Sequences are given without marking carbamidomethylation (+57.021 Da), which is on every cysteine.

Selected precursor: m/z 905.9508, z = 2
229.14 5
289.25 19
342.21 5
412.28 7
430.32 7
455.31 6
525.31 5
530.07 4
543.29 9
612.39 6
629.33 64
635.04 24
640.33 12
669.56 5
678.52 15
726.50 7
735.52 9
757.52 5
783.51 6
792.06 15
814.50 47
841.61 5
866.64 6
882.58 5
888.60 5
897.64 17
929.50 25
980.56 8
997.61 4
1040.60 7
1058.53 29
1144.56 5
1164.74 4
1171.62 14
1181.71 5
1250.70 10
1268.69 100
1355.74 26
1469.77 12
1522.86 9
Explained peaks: 289.25 -> y2 +NR; 629.33 -> y5 +PQD; 757.52 -> y6 +K; 814.50 -> y7 +G; 929.50 -> y8 +D; 1058.53 -> y9 +E; 530.07 -> y9(2+); 1171.62 -> y10 +I; 1268.69 -> y11 +P; 635.04 -> y11(2+); 1355.74 -> y12 +S; 678.52 -> y12(2+); 1469.77 -> y13 +N; 792.06 -> y14(2+) +L; 229.14 -> b2 +LD; 342.21 -> b3 +L; 543.29 -> b5 +NS; 640.33 -> b6 +P; 882.58 -> b8 +IE; 997.61 -> b9 +D; 1522.86 -> b14; 1040.60 -> y9-H2O; 1250.70 -> y11-H2O; 669.56 -> y12-H2O(2+); 726.50 -> y13-H2O(2+); 525.31 -> b5-H2O; 980.56 -> b9-NH3; 1164.74 -> b11-H2O; 735.52 -> b7-H2O or y13(2+)
Hits:
1. LDLNSPIEDGKPQDNR | confident, 99%
Modifications: none | Calculated monoisotopic mass: 1809.8857 Da | Intensity explained: 87% | Bond coverage: 11 of 15 | Stretches of unproven order: L1-D2, P12-D14, N15-R16

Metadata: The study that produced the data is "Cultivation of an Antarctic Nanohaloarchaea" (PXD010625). Sample conditions: run type: fraction series; organism: Candidatus Nanohaloarchaeum antarcticus with Halorubrum lacusprofundi (enrichment co-culture); material: cells (whole cell protein extract); extract: SDS-PAGE gel slice, in-gel trypsin digest; fraction: gel slice 52-95 kDa. enzyme=trypsin. The instrument used was Orbitrap Fusion Lumos. Fragment tolerance: 0.5 m/z.